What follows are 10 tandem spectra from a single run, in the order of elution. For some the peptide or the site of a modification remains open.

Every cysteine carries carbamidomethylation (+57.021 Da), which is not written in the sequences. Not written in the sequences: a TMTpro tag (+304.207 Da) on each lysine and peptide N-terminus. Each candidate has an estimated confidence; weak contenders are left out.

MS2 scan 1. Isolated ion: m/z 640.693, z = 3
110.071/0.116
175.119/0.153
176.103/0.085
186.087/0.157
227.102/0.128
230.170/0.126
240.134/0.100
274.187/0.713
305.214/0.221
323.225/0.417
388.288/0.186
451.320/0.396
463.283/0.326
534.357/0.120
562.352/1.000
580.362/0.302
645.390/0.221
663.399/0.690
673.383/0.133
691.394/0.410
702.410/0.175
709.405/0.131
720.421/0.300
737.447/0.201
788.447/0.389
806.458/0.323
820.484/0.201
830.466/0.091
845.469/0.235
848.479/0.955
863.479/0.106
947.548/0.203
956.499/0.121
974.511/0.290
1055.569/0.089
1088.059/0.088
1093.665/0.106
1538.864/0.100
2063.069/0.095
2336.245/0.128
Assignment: none found

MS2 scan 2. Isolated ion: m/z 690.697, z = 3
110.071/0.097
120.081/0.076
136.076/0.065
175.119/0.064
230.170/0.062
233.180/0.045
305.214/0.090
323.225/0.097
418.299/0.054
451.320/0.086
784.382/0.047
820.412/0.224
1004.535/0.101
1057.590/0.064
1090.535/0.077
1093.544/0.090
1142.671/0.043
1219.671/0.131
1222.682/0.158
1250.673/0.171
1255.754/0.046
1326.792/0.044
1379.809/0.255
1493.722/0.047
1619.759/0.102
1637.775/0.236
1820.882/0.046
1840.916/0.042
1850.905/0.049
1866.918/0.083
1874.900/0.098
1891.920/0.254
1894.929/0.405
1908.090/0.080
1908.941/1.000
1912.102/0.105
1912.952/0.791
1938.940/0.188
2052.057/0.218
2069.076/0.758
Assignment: unassigned

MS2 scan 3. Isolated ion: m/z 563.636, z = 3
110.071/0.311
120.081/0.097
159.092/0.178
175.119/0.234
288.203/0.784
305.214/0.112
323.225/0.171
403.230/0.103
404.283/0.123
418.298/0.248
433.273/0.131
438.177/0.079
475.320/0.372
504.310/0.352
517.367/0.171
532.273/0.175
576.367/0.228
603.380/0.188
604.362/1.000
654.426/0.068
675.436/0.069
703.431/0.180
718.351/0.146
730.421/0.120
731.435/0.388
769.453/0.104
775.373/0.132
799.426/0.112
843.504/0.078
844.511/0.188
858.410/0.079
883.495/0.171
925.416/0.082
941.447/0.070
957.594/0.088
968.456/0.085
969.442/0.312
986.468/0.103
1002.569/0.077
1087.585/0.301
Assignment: LGEVQT[Dehydrated]GWEDLR
Probability: 90%
Molecular formula: C69[13C]7H118N18[15N]2O23; Backbone bonds with an ion: 11 of 11; Protein's organism: Rattus norvegicus
Assigned peaks:
110.071/0.311 "?"
120.081/0.097 "?"
159.092/0.178 "immonium W"
175.119/0.234 "y1"
288.203/0.784 "y2"
305.214/0.112 "tag ion"
323.225/0.171 "?"
403.230/0.103 "y3"
404.283/0.123 "?"
418.298/0.248 "b1"
433.273/0.131 "?"
438.177/0.079 "?"
475.320/0.372 "b2"
504.310/0.352 "?"
517.367/0.171 "?"
532.273/0.175 "y4"
576.367/0.228 "a3"
603.380/0.188 "?"
604.362/1.000 "b3"
654.426/0.068 "?"
675.436/0.069 "a4"
703.431/0.180 "b4"
718.351/0.146 "y5"
730.421/0.120 "?"
731.435/0.388 "?"
769.453/0.104 "?"
775.373/0.132 "y6"
799.426/0.112 "?"
843.504/0.078 "?"
844.511/0.188 "?"
858.410/0.079 "y7"
883.495/0.171 "?"
925.416/0.082 "?"
941.447/0.070 "?"
957.594/0.088 "?"
968.456/0.085 "y8-H2O"
969.442/0.312 "y8-NH3"
986.468/0.103 "y8"
1002.569/0.077 "?"
1087.585/0.301 "?"

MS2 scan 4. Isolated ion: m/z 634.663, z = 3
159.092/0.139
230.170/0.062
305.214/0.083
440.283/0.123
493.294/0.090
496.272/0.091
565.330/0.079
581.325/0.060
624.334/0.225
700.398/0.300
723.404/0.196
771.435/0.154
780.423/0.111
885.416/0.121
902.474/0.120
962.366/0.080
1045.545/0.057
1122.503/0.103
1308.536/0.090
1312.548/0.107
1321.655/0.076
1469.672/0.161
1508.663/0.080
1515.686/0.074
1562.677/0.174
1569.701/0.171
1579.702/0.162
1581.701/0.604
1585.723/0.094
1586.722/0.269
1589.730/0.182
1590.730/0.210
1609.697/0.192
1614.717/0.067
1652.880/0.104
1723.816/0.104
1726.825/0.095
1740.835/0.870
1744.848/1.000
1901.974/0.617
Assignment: FEFEQDLSEK plus a sodium ion in place of a proton (+21.982 Da), site not determined
Probability: 25%
Assigned peaks:
159.092/0.139 "?"
230.170/0.062 "?"
305.214/0.083 "tag ion"
440.283/0.123 "?"
493.294/0.090 "?"
496.272/0.091 "?"
565.330/0.079 "?"
581.325/0.060 "b2"
624.334/0.225 "?"
700.398/0.300 "a3"
723.404/0.196 "?"
771.435/0.154 "?"
780.423/0.111 "?"
885.416/0.121 "?"
902.474/0.120 "?"
962.366/0.080 "?"
1045.545/0.057 "y6"
1122.503/0.103 "b6"
1308.536/0.090 "?"
1312.548/0.107 "?"
1321.655/0.076 "y8"
1469.672/0.161 "?"
1508.663/0.080 "?"
1515.686/0.074 "?"
1562.677/0.174 "?"
1569.701/0.171 "?"
1579.702/0.162 "?"
1581.701/0.604 "?"
1585.723/0.094 "?"
1586.722/0.269 "?"
1589.730/0.182 "?"
1590.730/0.210 "?"
1609.697/0.192 "?"
1614.717/0.067 "?"
1652.880/0.104 "?"
1723.816/0.104 "?"
1726.825/0.095 "?"
1740.835/0.870 "?"
1744.848/1.000 "?"
1901.974/0.617 "parent"

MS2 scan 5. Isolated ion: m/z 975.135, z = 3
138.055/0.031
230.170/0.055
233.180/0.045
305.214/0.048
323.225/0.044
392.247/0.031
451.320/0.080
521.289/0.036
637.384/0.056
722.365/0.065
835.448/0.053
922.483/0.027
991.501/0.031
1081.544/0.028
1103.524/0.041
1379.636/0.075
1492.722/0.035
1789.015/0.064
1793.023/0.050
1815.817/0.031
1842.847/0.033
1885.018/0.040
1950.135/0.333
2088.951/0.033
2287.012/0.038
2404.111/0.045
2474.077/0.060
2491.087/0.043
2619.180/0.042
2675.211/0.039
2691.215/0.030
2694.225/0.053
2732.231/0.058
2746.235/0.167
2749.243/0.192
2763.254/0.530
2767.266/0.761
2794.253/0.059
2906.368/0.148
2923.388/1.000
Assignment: SESNLSSVCYIFESNNEGEK with a sodium ion in place of a proton (+21.982 Da); the site is not settled
Probability: 40%
Assigned peaks:
138.055/0.031 "?"
230.170/0.055 "?"
233.180/0.045 "?"
305.214/0.048 "tag ion"
323.225/0.044 "?"
392.247/0.031 "b1"
451.320/0.080 "y1"
521.289/0.036 "b2"
637.384/0.056 "y3"
722.365/0.065 "b4"
835.448/0.053 "b5"
922.483/0.027 "b6"
991.501/0.031 "b7-H2O"
1081.544/0.028 "y7"
1103.524/0.041 "?"
1379.636/0.075 "y9"
1492.722/0.035 "y10"
1789.015/0.064 "?"
1793.023/0.050 "?"
1815.817/0.031 "y12"
1842.847/0.033 "b13"
1885.018/0.040 "?"
1950.135/0.333 "?"
2088.951/0.033 "y15"
2287.012/0.038 "b17"
2404.111/0.045 "?"
2474.077/0.060 "?"
2491.087/0.043 "?"
2619.180/0.042 "?"
2675.211/0.039 "?"
2691.215/0.030 "?"
2694.225/0.053 "?"
2732.231/0.058 "?"
2746.235/0.167 "?"
2749.243/0.192 "?"
2763.254/0.530 "?"
2767.266/0.761 "?"
2794.253/0.059 "?"
2906.368/0.148 "?"
2923.388/1.000 "parent"

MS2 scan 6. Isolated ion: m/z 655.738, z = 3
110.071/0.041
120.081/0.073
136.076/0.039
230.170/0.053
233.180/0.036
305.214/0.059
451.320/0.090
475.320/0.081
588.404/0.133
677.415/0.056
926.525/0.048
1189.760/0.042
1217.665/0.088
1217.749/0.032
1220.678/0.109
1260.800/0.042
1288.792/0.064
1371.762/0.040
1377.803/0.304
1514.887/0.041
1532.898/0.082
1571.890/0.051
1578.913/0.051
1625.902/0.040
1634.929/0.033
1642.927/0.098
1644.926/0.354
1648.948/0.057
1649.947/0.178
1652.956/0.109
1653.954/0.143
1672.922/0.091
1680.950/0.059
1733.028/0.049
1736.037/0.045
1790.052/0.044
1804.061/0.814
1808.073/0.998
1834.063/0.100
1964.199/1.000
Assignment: unassigned

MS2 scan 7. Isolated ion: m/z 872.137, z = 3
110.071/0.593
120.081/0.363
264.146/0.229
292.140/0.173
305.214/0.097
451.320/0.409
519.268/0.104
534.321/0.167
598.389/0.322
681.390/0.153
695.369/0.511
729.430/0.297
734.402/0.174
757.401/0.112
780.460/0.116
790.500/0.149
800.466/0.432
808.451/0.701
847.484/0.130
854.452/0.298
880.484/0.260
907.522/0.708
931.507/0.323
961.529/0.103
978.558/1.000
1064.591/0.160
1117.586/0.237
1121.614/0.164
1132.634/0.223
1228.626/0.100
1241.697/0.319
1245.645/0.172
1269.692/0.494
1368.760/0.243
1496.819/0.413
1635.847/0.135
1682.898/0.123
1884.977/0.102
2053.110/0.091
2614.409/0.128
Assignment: FNEIVAPGHVQWMAMFK with an M+1 precursor
Probability: 99%
Molecular formula: C110[13C]14H187N25[15N]4O28S2; Backbone bonds with an ion: 13 of 16; Protein's organism: Rattus norvegicus
Assigned peaks:
110.071/0.593 "immonium H"
120.081/0.363 "immonium F"
264.146/0.229 "?"
292.140/0.173 "int. PGH"
305.214/0.097 "tag ion"
451.320/0.409 "y1"
519.268/0.104 "int. PGHVQ"
534.321/0.167 "?"
598.389/0.322 "y2"
681.390/0.153 "?"
695.369/0.511 "b3"
729.430/0.297 "y3"
734.402/0.174 "?"
757.401/0.112 "?"
780.460/0.116 "a4"
790.500/0.149 "?"
800.466/0.432 "y4"
808.451/0.701 "b4"
847.484/0.130 "?"
854.452/0.298 "?"
880.484/0.260 "?"
907.522/0.708 "b5"
931.507/0.323 "y5"
961.529/0.103 "b6-NH3"
978.558/1.000 "b6"
1064.591/0.160 "?"
1117.586/0.237 "y6"
1121.614/0.164 "?"
1132.634/0.223 "b8"
1228.626/0.100 "y7-NH3"
1241.697/0.319 "a9"
1245.645/0.172 "y7"
1269.692/0.494 "b9"
1368.760/0.243 "b10"
1496.819/0.413 "b11"
1635.847/0.135 "y11"
1682.898/0.123 "b12"
1884.977/0.102 "b14"
2053.110/0.091 "?"
2614.409/0.128 "?"

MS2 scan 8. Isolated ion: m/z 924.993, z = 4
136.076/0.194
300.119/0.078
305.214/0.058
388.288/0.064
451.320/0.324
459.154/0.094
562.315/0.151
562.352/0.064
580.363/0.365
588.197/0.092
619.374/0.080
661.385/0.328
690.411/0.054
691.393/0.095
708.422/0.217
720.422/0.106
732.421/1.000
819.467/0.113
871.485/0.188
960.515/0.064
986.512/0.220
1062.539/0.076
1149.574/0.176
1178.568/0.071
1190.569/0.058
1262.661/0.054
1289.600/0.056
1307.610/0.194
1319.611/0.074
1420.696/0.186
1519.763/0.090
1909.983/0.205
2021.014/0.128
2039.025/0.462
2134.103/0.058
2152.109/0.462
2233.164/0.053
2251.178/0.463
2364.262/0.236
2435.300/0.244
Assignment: Q[Deamidated]QVAPMDDETGKELVLALYDYQEK
Probability: 85%
Other candidates: QQ[Deamidated]VAPMDDETGKELVLALYDYQEK (prob. 10%)
Molecular formula: C146[13C]21H265N31[15N]6O53S; Backbone bonds with an ion: 18 of 23
Assigned peaks under the best match:
136.076/0.194 "immonium Y"
300.119/0.078 "?"
305.214/0.058 "tag ion"
388.288/0.064 "?"
451.320/0.324 "y1"
459.154/0.094 "int. PMDD"
562.315/0.151 "b2"
562.352/0.064 "y2-H2O"
580.363/0.365 "y2"
588.197/0.092 "int. PMDDE"
619.374/0.080 "int. GKE"
661.385/0.328 "b3"
690.411/0.054 "y3-H2O"
691.393/0.095 "y3-NH3"
708.422/0.217 "y3"
720.422/0.106 "int. ETGK"
732.421/1.000 "b4"
819.467/0.113 "?"
871.485/0.188 "y4"
960.515/0.064 "b6"
986.512/0.220 "y5"
1062.539/0.076 "?"
1149.574/0.176 "y6"
1178.568/0.071 "?"
1190.569/0.058 "b8"
1262.661/0.054 "y7"
1289.600/0.056 "?"
1307.610/0.194 "?"
1319.611/0.074 "b9"
1420.696/0.186 "?"
1519.763/0.090 "?"
1909.983/0.205 "b12"
2021.014/0.128 "b13-H2O"
2039.025/0.462 "b13"
2134.103/0.058 "b14-H2O"
2152.109/0.462 "b14"
2233.164/0.053 "b15-H2O"
2251.178/0.463 "b15"
2364.262/0.236 "b16"
2435.300/0.244 "b17"

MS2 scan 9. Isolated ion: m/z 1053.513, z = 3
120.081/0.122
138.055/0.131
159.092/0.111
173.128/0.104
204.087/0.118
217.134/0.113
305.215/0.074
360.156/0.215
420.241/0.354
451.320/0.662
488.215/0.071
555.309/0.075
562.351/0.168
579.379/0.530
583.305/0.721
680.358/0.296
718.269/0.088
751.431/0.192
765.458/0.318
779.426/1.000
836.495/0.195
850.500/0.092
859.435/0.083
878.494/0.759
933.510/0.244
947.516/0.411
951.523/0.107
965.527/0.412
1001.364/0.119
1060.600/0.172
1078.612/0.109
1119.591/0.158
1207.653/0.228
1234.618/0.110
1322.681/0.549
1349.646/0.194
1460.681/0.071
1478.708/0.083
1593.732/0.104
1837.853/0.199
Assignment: DYPVVSIEDPFDQDDWD[Dehydrated]AWQK
Probability: 85%
Molecular formula: C133[13C]14H206N28[15N]4O45; Backbone bonds with an ion: 17 of 20
Assigned peaks:
120.081/0.122 "immonium F"
138.055/0.131 "?"
159.092/0.111 "immonium W"
173.128/0.104 "?"
204.087/0.118 "?"
217.134/0.113 "?"
305.215/0.074 "tag ion"
360.156/0.215 "int. DPF"
420.241/0.354 "b1"
451.320/0.662 "y1"
488.215/0.071 "int. PFDQ"
555.309/0.075 "a2"
562.351/0.168 "y2-NH3"
579.379/0.530 "y2"
583.305/0.721 "b2"
680.358/0.296 "b3"
718.269/0.088 "int. PFDQDD"
751.431/0.192 "a4"
765.458/0.318 "y3"
779.426/1.000 "b4"
836.495/0.195 "y4"
850.500/0.092 "a5"
859.435/0.083 "?"
878.494/0.759 "b5"
933.510/0.244 "y5"
947.516/0.411 "b6-H2O"
951.523/0.107 "?"
965.527/0.412 "b6"
1001.364/0.119 "?"
1060.600/0.172 "b7-H2O"
1078.612/0.109 "b7"
1119.591/0.158 "y6"
1207.653/0.228 "b8"
1234.618/0.110 "y7"
1322.681/0.549 "b9"
1349.646/0.194 "y8"
1460.681/0.071 "y9-NH3"
1478.708/0.083 "?"
1593.732/0.104 "?"
1837.853/0.199 "?"

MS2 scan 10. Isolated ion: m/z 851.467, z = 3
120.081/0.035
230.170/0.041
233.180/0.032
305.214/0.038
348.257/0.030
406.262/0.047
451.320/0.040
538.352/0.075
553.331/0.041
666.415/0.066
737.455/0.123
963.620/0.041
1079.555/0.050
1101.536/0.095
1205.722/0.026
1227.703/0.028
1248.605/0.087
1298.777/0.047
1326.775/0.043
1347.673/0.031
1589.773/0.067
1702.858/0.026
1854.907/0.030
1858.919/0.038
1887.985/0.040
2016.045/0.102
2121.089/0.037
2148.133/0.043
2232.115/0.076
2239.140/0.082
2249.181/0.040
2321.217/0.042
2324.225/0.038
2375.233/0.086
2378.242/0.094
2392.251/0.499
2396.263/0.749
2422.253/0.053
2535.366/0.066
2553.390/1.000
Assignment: TFLALINQVFPAEEDSK, carrying a sodium ion in place of a proton (+21.982 Da) at an undetermined site
Probability: 90%
Protein's organism: Rattus norvegicus
Assigned peaks:
120.081/0.035 "immonium F"
230.170/0.041 "?"
233.180/0.032 "?"
305.214/0.038 "tag ion"
348.257/0.030 "?"
406.262/0.047 "b1"
451.320/0.040 "y1"
538.352/0.075 "y2"
553.331/0.041 "b2"
666.415/0.066 "b3"
737.455/0.123 "b4"
963.620/0.041 "b6"
1079.555/0.050 "?"
1101.536/0.095 "y7"
1205.722/0.026 "b8"
1227.703/0.028 "?"
1248.605/0.087 "y8"
1298.777/0.047 "?"
1326.775/0.043 "?"
1347.673/0.031 "y9"
1589.773/0.067 "y11"
1702.858/0.026 "y12"
1854.907/0.030 "?"
1858.919/0.038 "?"
1887.985/0.040 "?"
2016.045/0.102 "?"
2121.089/0.037 "?"
2148.133/0.043 "?"
2232.115/0.076 "?"
2239.140/0.082 "?"
2249.181/0.040 "?"
2321.217/0.042 "?"
2324.225/0.038 "?"
2375.233/0.086 "?"
2378.242/0.094 "?"
2392.251/0.499 "?"
2396.263/0.749 "?"
2422.253/0.053 "?"
2535.366/0.066 "?"
2553.390/1.000 "?"

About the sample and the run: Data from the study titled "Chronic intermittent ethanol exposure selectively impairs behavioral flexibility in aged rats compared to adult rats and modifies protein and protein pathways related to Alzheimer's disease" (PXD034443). Biological source: Rattus norvegicus. Conditions of this sample: material: hippocampus; time: aged (70 weeks old at start); tmt mix: ethanol gavage and water gavage rats; fraction: 20. Proteolysis: trypsin. Acquired on Q Exactive HF.